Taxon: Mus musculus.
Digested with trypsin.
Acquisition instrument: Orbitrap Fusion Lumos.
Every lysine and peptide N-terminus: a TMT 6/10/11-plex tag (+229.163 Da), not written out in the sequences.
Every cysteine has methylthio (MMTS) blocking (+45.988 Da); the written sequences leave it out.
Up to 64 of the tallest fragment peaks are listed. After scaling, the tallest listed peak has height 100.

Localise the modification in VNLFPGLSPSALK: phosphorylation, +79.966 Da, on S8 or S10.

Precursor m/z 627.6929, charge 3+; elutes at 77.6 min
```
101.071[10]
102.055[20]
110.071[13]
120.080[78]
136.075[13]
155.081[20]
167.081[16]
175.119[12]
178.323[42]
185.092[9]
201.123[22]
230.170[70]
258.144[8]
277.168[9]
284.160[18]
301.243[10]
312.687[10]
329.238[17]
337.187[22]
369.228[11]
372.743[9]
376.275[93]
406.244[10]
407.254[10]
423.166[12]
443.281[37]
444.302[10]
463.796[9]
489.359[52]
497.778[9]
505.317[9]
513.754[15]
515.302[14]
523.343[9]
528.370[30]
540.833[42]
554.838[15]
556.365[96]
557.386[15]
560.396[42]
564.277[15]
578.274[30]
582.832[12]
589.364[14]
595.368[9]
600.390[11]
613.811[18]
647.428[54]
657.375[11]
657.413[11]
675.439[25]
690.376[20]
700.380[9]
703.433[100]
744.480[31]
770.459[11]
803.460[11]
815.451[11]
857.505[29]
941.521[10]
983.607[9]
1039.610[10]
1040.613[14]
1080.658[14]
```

Judged by y_5++ at 372.743, y_4 at 647.428 and y_5 at 744.480, the fit is to S8 and not to S10. The site is S8: VNLFPGLS[Phospho]PSALK.

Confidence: 0.99
Peak identities: y_1 (376.275), y_2 (489.359), y_3 (560.396), y_4 (647.428), y_5 (744.480), y_5++ (372.743), b_1 (329.238), b_2 (443.281), b_3 (556.365), b_4 (703.433), b_6 (857.505), y_6-H3PO4++ (407.254), y_7-H3PO4++ (463.796), y_8-H3PO4 (983.607), y_9-H3PO4 (1080.658), y_9-H3PO4++ (540.833), b_8-H3PO4 (1039.610), a_1 (301.243), a_3 (528.370), a_4 (675.439), int PG (155.081), int PS-H2O (167.081), int PS (185.092), immonium F (120.080), whole tag (230.170)